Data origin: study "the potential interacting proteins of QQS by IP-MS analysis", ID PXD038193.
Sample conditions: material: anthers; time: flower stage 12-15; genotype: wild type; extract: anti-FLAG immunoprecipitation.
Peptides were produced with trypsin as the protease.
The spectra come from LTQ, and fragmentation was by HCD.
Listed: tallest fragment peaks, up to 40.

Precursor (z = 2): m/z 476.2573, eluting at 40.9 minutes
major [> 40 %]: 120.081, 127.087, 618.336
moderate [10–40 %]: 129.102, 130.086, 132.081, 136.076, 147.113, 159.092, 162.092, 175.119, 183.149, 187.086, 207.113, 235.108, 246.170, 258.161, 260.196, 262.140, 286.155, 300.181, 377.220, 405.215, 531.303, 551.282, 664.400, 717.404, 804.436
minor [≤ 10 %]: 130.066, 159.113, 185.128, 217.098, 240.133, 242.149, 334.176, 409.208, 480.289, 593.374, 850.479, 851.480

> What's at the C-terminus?
The residue is arginine (R).

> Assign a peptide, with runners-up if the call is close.
FSVSGIWR
ID confidence: 0.99

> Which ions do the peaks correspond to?
| m/z | ion |
|---|---|
| 120.08 | imm. F |
| 159.09 | imm. W |
| 175.12 | y1 |
| 207.11 | a2 |
| 217.10 | b2-H2O |
| 235.11 | b2 |
| 334.18 | b3 |
| 531.30 | y4 |
| 618.34 | y5 |
| 717.40 | y6 |
| 804.44 | y7 |

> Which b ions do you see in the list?
b2 and b3.

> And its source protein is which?
Malonate--CoA ligase (AAE13, Q8H151), residues 310 to 317 (shared; other genes: 2).